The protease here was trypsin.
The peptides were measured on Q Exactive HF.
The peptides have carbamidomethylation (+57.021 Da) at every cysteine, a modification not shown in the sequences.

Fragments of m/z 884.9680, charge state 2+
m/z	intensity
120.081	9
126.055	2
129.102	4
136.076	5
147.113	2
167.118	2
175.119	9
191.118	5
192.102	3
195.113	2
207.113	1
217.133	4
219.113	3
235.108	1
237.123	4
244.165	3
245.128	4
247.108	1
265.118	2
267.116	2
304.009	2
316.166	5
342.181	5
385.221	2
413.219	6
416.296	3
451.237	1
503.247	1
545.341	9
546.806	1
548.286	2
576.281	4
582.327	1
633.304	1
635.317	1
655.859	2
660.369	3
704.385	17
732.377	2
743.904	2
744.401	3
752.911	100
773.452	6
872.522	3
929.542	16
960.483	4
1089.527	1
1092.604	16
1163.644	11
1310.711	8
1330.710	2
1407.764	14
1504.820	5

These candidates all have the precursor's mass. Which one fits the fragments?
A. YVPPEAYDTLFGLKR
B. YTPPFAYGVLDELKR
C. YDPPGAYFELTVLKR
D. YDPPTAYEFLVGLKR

B fits best.

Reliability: confident
Fragment assignments: 120.081 imm F; 136.076 imm Y; 167.118 internal PP-CO; 175.119 y1; 191.118 internal FA-CO; 195.113 internal PP; 207.113 internal AY-CO; 217.133 internal PF-CO; 219.113 internal FA; 235.108 internal AY; 237.123 a2; 245.128 internal PF; 247.108 b2-H2O; 265.118 b2; 316.166 internal PFA; 342.181 internal PPF; 413.219 internal PPFA; 416.296 y3; 545.341 y4; 546.806 y9++; 576.281 internal PPFAY; 582.327 y10++; 633.304 internal PPFAYG; 635.317 internal PFAYGV; 655.859 y11++; 660.369 y5; 704.385 y12++; 743.904 y13-H2O++; 744.401 y13-NH3++; 752.911 y13++; 773.452 y6; 872.522 y7; 929.542 y8; 1092.604 y9; 1163.644 y10; 1310.711 y11; 1407.764 y12; 1504.820 y13